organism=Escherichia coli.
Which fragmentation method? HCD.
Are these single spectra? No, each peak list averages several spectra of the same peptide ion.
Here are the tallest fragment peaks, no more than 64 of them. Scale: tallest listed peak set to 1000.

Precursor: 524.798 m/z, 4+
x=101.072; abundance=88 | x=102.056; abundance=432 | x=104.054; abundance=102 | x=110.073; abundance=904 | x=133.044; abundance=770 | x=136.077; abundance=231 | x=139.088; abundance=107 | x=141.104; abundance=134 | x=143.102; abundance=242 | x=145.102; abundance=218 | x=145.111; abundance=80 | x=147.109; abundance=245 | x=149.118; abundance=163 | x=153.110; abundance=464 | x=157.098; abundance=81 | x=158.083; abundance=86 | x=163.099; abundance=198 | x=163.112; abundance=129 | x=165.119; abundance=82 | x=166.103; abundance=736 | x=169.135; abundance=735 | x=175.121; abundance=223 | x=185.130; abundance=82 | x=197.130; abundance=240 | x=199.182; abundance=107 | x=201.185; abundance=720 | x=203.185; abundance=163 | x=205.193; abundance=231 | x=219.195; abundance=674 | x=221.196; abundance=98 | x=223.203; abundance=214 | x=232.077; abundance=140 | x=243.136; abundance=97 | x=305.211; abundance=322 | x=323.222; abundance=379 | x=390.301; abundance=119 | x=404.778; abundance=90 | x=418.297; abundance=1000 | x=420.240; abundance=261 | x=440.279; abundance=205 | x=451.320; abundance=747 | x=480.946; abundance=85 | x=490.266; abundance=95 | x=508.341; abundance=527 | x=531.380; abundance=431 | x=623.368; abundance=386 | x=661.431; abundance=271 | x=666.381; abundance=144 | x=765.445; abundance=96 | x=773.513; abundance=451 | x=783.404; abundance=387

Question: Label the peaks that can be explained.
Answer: 451.320 -> y1 +K[+304.2054]; 508.341 -> y2 +G; 623.368 -> y3 +N[+0.9840]; 783.404 -> y4 +C[+57.0215]; 490.266 -> y6^2 +PV; 418.297 -> b1 +[+304.2054]-L; 531.380 -> b2 +L; 773.513 -> b4 +EI; 390.301 -> a1; 102.056 -> immonium E; 133.044 -> immonium C(cam); 305.211 -> intact tag

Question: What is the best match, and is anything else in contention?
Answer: [+304.2054]-LLEIIAC[+57.0215]PVC[+57.0215]N[+0.9840]GK[+304.2054], very high, 99%

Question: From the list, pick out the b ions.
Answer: b1, b2 and b4.